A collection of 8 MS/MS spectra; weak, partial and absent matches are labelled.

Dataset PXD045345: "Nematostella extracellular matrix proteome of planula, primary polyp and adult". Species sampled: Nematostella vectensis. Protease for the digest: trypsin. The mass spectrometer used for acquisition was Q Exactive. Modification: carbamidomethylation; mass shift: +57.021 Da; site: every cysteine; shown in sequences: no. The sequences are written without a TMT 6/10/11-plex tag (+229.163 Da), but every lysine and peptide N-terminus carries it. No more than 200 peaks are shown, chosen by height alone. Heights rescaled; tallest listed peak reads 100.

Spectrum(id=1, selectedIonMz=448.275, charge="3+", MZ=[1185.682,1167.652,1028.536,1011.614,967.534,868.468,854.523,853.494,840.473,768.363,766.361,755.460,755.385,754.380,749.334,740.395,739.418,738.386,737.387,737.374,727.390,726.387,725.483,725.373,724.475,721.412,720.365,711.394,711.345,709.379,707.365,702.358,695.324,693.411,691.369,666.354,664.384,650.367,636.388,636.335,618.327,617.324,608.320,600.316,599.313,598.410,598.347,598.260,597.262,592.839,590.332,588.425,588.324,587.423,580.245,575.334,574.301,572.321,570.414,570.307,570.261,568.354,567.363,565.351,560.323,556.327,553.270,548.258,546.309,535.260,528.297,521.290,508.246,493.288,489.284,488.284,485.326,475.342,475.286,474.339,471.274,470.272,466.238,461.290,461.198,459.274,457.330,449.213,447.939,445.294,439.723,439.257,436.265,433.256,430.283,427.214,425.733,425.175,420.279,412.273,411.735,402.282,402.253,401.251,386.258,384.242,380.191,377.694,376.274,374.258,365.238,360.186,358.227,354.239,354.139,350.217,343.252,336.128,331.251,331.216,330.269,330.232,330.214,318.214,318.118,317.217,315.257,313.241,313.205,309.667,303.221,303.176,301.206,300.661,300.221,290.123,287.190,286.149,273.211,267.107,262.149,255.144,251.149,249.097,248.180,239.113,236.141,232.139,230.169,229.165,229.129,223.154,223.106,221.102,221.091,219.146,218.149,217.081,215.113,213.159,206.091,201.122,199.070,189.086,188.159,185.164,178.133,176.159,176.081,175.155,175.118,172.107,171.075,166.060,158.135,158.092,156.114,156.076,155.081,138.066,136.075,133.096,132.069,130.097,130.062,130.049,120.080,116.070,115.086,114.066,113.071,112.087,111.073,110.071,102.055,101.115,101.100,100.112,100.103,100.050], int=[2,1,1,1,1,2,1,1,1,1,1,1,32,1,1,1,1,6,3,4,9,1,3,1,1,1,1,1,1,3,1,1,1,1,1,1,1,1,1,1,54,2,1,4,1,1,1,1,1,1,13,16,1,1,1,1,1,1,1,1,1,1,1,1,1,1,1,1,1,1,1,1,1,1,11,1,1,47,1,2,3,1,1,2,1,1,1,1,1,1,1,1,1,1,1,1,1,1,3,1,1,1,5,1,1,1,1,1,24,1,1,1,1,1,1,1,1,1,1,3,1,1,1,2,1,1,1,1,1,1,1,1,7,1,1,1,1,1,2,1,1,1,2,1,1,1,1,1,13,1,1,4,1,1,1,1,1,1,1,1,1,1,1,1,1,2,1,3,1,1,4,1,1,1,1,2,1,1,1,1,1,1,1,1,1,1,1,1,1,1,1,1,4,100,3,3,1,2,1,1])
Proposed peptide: TASEHIVK
Chance of being right: 98%
Lower-ranked matches: none found
Chemical formula: C54[13C]8H105N13[15N]2O17
Calculated monoisotopic mass: 1341.8022 Da
Observed mass: 1341.803 Da
Fragment ions:
- 376.274: y1 +K
- 475.342: y2 +V
- 588.425: y3 +I
- 725.483: y4 +H
- 854.523: y5 +E
- 331.216: b1 +T
- 402.253: b2 +A
- 489.284: b3 +S
- 618.327: b4 +E
- 755.385: b5 +H
- 868.468: b6 +I
- 967.534: b7 +V
- 457.330: y2-H2O
- 570.414: y3-H2O
- 384.242: b2-H2O
- 471.274: b3-H2O
- 600.316: b4-H2O
- 737.374: b5-H2O
- 425.733: b6-H2O++
- 303.221: a1
- 374.258: a2
- 461.290: a3
- 590.332: a4
- 727.390: a5
- 840.473: a6
- 185.164: int(IV-CO)
- 189.086: int(SE-CO)
- 199.070: int(SE-H2O)
- 213.159: int(IV)
- 217.081: int(SE)
- 223.154: int(HI-CO)
- 239.113: int(EH-CO)
- 249.097: int(EH-H2O)
- 251.149: int(HI)
- 267.107: int(EH)
- 336.128: int(SEH-H2O)
- 350.217: int(HIV)
- 354.139: int(SEH)
- 380.191: int(EHI)
- 425.175: int(ASEH)
- 102.055: E immonium
- 110.071: H immonium
- 230.169: cleaved tag
- 111.073: H immonium M+1

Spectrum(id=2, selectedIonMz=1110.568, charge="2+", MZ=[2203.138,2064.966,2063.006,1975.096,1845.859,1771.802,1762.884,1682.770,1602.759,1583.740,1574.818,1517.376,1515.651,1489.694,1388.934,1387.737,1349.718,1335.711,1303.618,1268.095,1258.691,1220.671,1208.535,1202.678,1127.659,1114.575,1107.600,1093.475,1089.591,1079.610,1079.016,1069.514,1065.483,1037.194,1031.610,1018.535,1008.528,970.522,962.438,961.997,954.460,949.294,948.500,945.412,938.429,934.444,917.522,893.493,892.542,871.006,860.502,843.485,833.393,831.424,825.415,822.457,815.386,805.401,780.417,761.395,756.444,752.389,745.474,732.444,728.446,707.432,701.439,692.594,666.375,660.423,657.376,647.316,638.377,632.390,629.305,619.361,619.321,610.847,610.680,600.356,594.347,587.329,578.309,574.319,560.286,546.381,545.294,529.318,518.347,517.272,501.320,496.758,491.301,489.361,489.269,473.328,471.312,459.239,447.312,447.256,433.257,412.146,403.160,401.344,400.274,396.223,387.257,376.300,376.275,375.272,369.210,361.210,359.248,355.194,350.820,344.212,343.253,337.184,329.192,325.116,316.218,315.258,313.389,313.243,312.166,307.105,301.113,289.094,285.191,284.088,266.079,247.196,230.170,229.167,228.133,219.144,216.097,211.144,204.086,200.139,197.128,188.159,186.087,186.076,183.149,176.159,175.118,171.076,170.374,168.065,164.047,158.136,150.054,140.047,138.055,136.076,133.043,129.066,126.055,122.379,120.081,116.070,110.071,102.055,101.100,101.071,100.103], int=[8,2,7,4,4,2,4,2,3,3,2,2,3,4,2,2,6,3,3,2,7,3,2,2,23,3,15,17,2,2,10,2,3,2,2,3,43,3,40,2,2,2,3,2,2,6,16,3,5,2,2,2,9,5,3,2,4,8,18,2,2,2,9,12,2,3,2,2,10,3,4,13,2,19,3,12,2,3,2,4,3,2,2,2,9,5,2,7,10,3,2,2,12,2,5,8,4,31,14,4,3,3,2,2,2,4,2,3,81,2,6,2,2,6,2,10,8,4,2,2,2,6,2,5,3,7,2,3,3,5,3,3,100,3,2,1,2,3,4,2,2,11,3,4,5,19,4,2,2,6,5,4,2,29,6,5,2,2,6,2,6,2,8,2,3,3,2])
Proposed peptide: NDTSWEMPIGQIQDK
Chance of being right: 99%
Lower-ranked matches: none found
Chemical formula: C91[13C]8H156N22[15N]2O31S
Calculated monoisotopic mass: 2219.1298 Da
Observed mass: 2219.121 Da
Fragment ions:
- 376.275: y1 +K
- 491.301: y2 +D
- 619.361: y3 +Q
- 732.444: y4 +I
- 860.502: y5 +Q
- 917.522: y6 +G
- 1127.659: y8 +PI
- 1258.691: y9 +M
- 1387.737: y10 +E
- 344.212: b1 +N
- 459.239: b2 +D
- 560.286: b3 +T
- 647.316: b4 +S
- 833.393: b5 +W
- 962.438: b6 +E
- 1093.475: b7 +M
- 1303.618: b9 +PI
- 359.248: y1-NH3
- 629.305: b4-H2O
- 815.386: b5-H2O
- 945.412: b6-NH3
- 316.218: a1
- 619.321: a4
- 805.401: a5
- 934.444: a6
- 1065.483: a7
- 396.223: int(PIGQ)
- 403.160: int(SWE)
- 101.071: Q immonium
- 102.055: E immonium
- 230.170: cleaved tag

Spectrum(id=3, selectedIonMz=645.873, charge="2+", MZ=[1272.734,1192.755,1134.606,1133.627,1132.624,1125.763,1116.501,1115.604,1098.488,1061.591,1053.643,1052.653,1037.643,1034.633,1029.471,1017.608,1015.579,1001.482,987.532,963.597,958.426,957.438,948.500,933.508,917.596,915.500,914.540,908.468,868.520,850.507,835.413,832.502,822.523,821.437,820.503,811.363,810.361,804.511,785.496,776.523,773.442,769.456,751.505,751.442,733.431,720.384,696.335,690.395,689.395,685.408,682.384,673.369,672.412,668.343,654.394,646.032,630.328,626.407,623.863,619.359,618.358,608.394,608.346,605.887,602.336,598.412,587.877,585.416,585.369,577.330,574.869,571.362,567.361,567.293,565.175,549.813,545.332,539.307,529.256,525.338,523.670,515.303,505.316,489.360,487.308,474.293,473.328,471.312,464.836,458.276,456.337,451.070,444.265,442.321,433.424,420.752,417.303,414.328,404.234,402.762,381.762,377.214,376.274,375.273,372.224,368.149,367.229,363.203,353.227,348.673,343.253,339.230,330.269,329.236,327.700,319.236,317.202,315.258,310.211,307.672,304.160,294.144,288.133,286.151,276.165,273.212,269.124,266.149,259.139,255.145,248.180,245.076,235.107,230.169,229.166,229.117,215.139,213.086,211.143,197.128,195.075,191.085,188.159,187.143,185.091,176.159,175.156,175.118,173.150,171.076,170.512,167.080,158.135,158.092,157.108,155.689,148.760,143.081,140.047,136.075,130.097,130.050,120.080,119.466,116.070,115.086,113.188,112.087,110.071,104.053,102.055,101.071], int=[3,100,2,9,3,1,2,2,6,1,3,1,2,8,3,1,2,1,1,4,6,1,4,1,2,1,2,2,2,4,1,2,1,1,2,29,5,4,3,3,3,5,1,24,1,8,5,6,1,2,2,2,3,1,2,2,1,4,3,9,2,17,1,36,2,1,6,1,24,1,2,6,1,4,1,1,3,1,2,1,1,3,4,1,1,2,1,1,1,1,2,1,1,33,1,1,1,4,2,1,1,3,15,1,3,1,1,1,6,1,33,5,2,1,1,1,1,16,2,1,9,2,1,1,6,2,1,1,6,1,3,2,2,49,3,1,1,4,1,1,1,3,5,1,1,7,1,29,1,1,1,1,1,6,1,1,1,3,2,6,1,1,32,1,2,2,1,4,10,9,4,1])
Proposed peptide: LIDTLETTR
Chance of being right: 95%
Lower-ranked matches: none found
Chemical formula: C53[13C]4H100N13[15N]O19
Calculated monoisotopic mass: 1289.7394 Da
Observed mass: 1289.731 Da
Fragment ions:
- 175.118: y1 +R
- 276.165: y2 +T
- 377.214: y3 +T
- 720.384: y6 +TLE
- 835.413: y7 +D
- 948.500: y8 +I
- 343.253: b1 +L
- 456.337: b2 +I
- 571.362: b3 +D
- 672.412: b4 +T
- 785.496: b5 +L
- 914.540: b6 +E
- 1015.579: b7 +T
- 157.108: y1-H2O
- 158.092: y1-NH3
- 259.139: y2-NH3
- 654.394: b4-H2O
- 315.258: a1
- 102.055: E immonium
- 112.087: R-NH3 immonium
- 230.169: cleaved tag

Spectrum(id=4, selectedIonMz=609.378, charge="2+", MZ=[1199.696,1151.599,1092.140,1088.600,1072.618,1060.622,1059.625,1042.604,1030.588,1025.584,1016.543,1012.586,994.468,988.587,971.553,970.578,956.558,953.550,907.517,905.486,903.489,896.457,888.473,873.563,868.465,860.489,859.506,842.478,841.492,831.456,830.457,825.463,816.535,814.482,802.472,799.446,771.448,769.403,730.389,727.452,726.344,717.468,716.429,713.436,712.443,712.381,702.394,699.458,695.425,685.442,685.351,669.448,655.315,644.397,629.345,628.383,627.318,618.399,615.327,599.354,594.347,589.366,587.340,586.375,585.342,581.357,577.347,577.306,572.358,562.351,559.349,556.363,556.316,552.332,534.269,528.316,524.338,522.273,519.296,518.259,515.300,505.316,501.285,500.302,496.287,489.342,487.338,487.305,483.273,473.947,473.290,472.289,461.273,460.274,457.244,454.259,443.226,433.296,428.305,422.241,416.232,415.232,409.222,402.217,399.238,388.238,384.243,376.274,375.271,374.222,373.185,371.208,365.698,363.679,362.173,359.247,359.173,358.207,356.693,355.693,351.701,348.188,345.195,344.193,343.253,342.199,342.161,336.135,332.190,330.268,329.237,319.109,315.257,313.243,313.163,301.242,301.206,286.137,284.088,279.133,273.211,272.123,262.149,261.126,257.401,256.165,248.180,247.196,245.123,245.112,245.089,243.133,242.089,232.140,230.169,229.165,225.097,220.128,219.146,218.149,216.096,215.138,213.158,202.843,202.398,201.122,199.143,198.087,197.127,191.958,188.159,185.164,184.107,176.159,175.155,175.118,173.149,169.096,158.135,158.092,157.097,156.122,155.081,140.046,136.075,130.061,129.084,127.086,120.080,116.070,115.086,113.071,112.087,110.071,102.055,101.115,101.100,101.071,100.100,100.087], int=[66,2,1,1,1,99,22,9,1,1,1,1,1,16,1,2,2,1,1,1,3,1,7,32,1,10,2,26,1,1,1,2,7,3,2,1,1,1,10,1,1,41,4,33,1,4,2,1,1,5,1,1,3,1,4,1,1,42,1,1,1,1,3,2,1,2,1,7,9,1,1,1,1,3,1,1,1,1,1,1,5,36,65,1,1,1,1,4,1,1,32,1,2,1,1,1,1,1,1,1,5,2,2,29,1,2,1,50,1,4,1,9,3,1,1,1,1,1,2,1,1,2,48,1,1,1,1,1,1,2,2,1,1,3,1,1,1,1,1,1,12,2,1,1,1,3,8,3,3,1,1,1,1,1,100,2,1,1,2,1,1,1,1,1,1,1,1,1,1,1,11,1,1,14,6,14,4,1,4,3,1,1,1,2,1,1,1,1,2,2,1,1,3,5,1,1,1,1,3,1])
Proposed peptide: DGVVIEK
Chance of being right: 90%
Lower-ranked matches: none found
Chemical formula: C49[13C]8H98N10[15N]2O16
Calculated monoisotopic mass: 1216.7433 Da
Observed mass: 1216.741 Da
Fragment ions:
- 376.274: y1 +K
- 505.316: y2 +E
- 618.399: y3 +I
- 717.468: y4 +V
- 816.535: y5 +V
- 873.563: y6 +G
- 345.195: b1 +D
- 402.217: b2 +G
- 501.285: b3 +V
- 713.436: b5 +VI
- 842.478: b6 +E
- 359.247: y1-NH3
- 487.305: y2-H2O
- 699.458: y4-H2O
- 483.273: b3-H2O
- 695.425: b5-H2O
- 374.222: a2
- 473.290: a3
- 685.442: a5
- 814.482: a6
- 157.097: int(GV)
- 185.164: int(VI-CO)
- 199.143: int(VV)
- 213.158: int(VI)
- 215.138: int(IE-CO)
- 243.133: int(IE)
- 256.165: int(GVV)
- 342.199: int(VIE)
- 102.055: E immonium
- 230.169: cleaved tag

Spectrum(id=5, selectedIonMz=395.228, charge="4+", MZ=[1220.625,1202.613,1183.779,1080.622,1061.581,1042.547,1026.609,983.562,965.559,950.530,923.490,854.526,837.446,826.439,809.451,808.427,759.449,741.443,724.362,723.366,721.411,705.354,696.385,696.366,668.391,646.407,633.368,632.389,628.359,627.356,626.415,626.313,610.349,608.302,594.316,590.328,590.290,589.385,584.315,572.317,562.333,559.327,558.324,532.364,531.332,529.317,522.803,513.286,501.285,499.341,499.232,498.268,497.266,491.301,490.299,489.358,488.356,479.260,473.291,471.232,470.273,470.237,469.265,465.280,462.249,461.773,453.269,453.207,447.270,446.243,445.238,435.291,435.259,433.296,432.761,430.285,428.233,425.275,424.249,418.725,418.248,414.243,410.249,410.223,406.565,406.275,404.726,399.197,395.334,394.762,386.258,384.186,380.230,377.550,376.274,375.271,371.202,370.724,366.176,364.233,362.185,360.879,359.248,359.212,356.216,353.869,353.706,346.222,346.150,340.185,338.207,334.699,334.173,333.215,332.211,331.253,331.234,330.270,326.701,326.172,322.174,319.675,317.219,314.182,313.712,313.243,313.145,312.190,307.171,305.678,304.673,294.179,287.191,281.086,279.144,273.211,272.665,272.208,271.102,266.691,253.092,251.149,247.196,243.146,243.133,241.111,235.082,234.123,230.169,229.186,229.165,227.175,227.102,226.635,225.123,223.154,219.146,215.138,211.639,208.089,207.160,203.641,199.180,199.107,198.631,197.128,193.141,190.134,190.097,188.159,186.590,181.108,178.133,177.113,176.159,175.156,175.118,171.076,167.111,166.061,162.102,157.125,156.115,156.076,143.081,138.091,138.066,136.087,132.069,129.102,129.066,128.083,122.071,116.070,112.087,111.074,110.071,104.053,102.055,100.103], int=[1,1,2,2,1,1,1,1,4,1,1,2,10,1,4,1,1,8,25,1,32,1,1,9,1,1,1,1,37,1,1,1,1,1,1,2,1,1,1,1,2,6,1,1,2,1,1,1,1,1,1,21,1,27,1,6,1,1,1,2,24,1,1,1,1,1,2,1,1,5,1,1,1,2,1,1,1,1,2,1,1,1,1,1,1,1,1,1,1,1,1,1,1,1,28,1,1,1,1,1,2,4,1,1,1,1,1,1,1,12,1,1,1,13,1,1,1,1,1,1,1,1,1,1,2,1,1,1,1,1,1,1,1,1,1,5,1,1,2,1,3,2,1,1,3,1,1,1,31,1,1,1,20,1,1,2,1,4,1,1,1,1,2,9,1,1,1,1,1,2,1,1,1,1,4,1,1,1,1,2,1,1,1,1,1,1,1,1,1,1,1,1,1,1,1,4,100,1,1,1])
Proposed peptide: MHPEIIHDK
Chance of being right: 95%
Lower-ranked matches: none found
Chemical formula: C65[13C]8H118N16[15N]2O18S
Calculated monoisotopic mass: 1576.8801 Da
Observed mass: 1576.883 Da
Fragment ions:
- 376.274: y1 +K
- 491.301: y2 +D
- 628.359: y3 +H
- 741.443: y4 +I
- 854.526: y5 +I
- 983.562: y6 +E
- 1080.622: y7 +P
- 360.879: y7+++
- 406.565: y8+++ +H
- 498.268: b2 +MH
- 724.362: b4 +PE
- 837.446: b5 +I
- 950.530: b6 +I
- 1202.613: b8 +HD
- 359.248: y1-NH3
- 473.291: y2-H2O
- 610.349: y3-H2O
- 305.678: y3-H2O++
- 965.559: y6-H2O
- 410.223: b5-H2O++
- 333.215: a1
- 470.273: a2
- 696.366: a4
- 809.451: a5
- 199.107: int(PE-CO)
- 199.180: int(II-CO)
- 215.138: int(EI-CO)
- 223.154: int(IH-CO)
- 225.123: int(EI-H2O)
- 227.102: int(PE)
- 227.175: int(II)
- 243.133: int(EI)
- 251.149: int(IH)
- 253.092: int(HD)
- 322.174: int(PEI-H2O)
- 338.207: int(EII-H2O)
- 340.185: int(PEI)
- 356.216: int(EII)
- 364.233: int(IIH)
- 366.176: int(IHD)
- 453.269: int(PEII)
- 479.260: int(IIHD)
- 590.328: int(PEIIH)
- 705.354: int(PEIIHD)
- 102.055: E immonium
- 104.053: M immonium
- 110.071: H immonium
- 230.169: cleaved tag
- 111.074: H immonium M+1

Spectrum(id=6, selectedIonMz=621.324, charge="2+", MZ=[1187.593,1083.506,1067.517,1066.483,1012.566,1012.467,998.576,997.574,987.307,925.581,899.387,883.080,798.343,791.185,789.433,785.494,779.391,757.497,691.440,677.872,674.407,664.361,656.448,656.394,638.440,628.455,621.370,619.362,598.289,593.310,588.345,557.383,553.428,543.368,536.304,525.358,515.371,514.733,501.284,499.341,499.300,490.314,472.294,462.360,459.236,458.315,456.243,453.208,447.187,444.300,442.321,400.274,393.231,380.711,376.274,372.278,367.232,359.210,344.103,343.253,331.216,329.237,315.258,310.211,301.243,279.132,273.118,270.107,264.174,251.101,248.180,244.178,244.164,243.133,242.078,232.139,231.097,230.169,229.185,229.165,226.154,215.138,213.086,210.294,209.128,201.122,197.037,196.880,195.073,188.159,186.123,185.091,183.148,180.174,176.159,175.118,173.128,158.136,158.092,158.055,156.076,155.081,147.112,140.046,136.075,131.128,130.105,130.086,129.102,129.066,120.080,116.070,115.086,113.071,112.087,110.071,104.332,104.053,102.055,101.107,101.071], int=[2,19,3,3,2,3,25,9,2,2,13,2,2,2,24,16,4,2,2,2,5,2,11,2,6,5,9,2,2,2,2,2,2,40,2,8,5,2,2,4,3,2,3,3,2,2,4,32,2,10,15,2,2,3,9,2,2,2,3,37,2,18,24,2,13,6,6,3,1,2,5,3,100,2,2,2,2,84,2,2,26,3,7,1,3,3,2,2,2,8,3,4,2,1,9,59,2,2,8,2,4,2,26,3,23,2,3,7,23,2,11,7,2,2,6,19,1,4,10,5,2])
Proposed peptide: ITVMDYDR
Chance of being right: 70%
Lower-ranked matches: another sequence or form (30%)
Observed mass: 1240.633 Da
Fragment ions:
- 175.118: y1 +R
- 453.208: y3 +YD
- 798.343: y6 +VMD
- 899.387: y7 +T
- 343.253: b1 +I
- 444.300: b2 +T
- 543.368: b3 +V
- 674.407: b4 +M
- 789.433: b5 +D
- 1067.517: b7 +YD
- 158.092: y1-NH3
- 273.118: y2-NH3
- 525.358: b3-H2O
- 656.394: b4-H2O
- 315.258: a1
- 515.371: a3
- 447.187: int(TVMD)
- 104.053: M immonium
- 112.087: R-NH3 immonium
- 136.075: Y immonium
- 230.169: cleaved tag

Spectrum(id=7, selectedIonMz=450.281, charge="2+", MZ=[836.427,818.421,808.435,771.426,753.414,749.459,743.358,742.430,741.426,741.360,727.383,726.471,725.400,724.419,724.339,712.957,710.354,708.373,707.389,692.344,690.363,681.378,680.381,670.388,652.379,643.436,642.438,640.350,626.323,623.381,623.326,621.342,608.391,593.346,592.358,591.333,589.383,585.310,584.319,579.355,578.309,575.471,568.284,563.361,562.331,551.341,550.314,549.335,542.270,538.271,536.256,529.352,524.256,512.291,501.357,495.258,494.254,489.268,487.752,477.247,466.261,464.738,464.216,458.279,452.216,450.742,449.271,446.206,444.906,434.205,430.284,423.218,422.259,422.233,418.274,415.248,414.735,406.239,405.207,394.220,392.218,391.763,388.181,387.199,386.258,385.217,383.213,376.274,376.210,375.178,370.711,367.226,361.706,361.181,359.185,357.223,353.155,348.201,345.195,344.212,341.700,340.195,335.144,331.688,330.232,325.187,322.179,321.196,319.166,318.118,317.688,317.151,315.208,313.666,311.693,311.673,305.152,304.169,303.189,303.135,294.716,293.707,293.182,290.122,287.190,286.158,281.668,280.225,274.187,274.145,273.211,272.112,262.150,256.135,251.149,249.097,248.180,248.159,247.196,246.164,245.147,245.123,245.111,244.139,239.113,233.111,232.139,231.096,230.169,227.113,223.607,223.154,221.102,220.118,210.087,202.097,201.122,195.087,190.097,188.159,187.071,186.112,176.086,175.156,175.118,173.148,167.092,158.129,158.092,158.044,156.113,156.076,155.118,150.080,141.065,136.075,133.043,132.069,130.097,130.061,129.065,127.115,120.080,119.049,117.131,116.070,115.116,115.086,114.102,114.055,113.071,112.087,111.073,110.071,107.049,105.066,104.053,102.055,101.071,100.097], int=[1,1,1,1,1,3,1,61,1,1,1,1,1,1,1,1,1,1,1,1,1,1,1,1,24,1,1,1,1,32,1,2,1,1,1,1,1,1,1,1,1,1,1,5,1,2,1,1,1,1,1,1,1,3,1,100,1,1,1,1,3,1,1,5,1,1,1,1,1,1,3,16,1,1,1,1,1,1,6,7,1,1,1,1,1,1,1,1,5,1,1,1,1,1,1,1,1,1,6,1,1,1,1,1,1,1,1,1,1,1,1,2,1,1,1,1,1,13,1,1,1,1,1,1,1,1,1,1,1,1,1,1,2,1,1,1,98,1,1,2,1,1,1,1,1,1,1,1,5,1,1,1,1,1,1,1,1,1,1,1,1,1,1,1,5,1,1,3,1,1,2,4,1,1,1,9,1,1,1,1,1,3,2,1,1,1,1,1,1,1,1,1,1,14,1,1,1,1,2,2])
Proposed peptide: no confident match
Observed mass: 898.547 Da

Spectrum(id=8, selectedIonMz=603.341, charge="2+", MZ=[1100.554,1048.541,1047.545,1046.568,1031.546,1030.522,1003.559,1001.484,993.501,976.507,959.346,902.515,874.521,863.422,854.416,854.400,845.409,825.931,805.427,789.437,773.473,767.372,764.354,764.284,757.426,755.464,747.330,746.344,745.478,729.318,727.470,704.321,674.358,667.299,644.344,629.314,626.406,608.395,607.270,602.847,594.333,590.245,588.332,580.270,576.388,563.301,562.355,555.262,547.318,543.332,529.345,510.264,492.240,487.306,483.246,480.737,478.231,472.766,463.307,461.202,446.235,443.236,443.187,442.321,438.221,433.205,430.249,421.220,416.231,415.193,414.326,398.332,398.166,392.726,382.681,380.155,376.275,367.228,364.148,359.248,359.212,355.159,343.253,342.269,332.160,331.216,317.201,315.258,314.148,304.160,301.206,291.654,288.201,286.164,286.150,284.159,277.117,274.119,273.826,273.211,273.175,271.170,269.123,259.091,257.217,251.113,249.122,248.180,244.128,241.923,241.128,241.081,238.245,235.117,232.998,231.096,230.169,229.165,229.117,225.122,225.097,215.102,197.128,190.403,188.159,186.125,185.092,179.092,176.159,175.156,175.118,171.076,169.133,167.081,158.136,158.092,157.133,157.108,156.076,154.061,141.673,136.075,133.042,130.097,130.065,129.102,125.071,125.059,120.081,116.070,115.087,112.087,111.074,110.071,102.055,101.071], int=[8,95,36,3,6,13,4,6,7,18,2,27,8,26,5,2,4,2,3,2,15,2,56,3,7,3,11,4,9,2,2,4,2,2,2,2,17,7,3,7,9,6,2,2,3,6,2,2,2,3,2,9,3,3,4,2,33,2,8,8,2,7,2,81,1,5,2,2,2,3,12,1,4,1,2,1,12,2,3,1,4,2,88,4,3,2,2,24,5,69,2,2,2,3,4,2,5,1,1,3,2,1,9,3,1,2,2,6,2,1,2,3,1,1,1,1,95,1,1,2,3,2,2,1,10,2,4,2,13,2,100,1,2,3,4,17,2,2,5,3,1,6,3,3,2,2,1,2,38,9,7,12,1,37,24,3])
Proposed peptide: IVPEFSER
Chance of being right: 60%
Lower-ranked matches: another sequence or form (40%)
Observed mass: 1204.667 Da
Fragment ions:
- 175.118: y1 +R
- 304.160: y2 +E
- 667.299: y5 +EFS
- 764.354: y6 +P
- 382.681: y6++
- 863.422: y7 +V
- 343.253: b1 +I
- 442.321: b2 +V
- 902.515: b6
- 157.108: y1-H2O
- 158.092: y1-NH3
- 286.150: y2-H2O
- 746.344: y6-H2O
- 747.330: y6-NH3
- 845.409: y7-H2O
- 315.258: a1
- 414.326: a2
- 874.521: a6
- 594.333: precursor-H2O++
- 169.133: int(VP-CO)
- 197.128: int(VP)
- 249.122: int(EF-CO)
- 277.117: int(EF)
- 364.148: int(EFS)
- 461.202: int(PEFS)
- 590.245: int(PEFSE)
- 102.055: E immonium
- 112.087: R-NH3 immonium
- 120.081: F immonium
- 230.169: cleaved tag